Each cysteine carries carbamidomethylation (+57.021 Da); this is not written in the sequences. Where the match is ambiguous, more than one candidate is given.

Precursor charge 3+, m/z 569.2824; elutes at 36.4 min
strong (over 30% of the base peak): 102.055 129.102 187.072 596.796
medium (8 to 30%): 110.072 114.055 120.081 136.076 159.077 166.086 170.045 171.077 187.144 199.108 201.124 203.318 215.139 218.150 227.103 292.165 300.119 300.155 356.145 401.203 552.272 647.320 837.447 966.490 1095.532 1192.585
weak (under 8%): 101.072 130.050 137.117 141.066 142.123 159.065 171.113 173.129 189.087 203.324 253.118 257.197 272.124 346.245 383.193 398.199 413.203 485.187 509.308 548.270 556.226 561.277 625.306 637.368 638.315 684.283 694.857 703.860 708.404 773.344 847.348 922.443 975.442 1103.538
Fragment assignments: 101.072 imm. Q, 102.055 imm. E, 114.055 b1, 136.076 imm. Y, 159.077 int. GE-CO, 171.077 b2, 171.113 int. TP-CO, 187.072 int. GE, 187.144 int. LT-CO, 199.108 int. TP, 201.124 y2-NH3, 215.139 int. LT, 218.150 y2, 227.103 int. PE, 257.197 int. KK, 272.124 a3, 292.165 int. YK, 300.119 b3, 300.155 int. GEL, 346.245 y3, 356.145 int. PEE, 401.203 int. GELT, 413.203 b4, 485.187 int. PEEE, 509.308 y4, 548.270 y9++, 556.226 int. PEEEA, 596.796 y10++, 637.368 y5, 638.315 y11-H2O++, 647.320 y11++, 684.283 int. PEEEAQ, 694.857 y12-H2O++, 703.860 y12++, 708.404 y6, 837.447 y7, 966.490 y8, 1095.532 y9, 1192.585 y10
Rank 1: (ac)-AGELTPEEEAQYKKA
Confidence: confident, 99%
Modified residues: acetylation on the N-terminus | Mass error: +2.8 ppm | Bond coverage: 13 of 14 | Protein match: Calmodulin-like protein 5 (CALML5, Q9NZT1) | Residues: 2-16 | Neutral mass: 1704.825 Da

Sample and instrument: The origin of the sample is Homo sapiens. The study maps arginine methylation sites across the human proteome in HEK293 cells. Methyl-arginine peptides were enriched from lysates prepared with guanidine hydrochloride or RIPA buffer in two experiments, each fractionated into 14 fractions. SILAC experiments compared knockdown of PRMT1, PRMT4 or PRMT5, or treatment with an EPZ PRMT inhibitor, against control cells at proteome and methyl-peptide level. Recorded for this sample: strain: HEK293; material: cells; method: SILAC labelling; fraction: 01. For these spectra the fragmentation method was HCD.